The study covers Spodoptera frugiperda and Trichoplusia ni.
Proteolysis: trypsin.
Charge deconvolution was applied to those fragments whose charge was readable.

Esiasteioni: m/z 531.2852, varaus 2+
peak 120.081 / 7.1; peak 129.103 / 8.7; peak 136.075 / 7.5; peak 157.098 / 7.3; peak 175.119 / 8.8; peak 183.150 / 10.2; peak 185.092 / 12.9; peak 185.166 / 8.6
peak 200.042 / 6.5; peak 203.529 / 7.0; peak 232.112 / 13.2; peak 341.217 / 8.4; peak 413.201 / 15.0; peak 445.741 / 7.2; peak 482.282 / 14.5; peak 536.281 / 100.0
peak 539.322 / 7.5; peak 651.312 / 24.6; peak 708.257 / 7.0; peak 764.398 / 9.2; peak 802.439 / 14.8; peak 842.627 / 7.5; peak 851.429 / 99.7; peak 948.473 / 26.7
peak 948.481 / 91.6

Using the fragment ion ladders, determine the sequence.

The precursor sits at m/z 531.2852 with charge 2+, so the neutral mass is 1060.556 Da.

y series, read from the C-terminus, beginning at water plus a proton (19.018):
y1 175.119: +156.101 = R
y 536.281: +361.162 = unidentified residues
y 651.312: +115.031 = D
y 764.398: +113.086 = L/I
y 851.429: +87.031 = S
y 948.481: +97.052 = P
Delta (MH+ - last y): 113.08 = L/I

Sequence with mass gaps: LPSLD[361.162 Da]R. L = Leu or Ile.

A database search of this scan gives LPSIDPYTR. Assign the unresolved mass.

Gap 361.162 -> PYT (361.164)
Peptide mass: 1060.555 Da (calculated).

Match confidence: secure
Peak labels:
ion	m/z
imm Y	136.075
internal PS-CO	157.098
y1	175.119
a2	183.150
internal PS	185.092
internal PSID	413.201
y4	536.281
y5	651.312
y6	764.398
y7	851.429
y8	948.481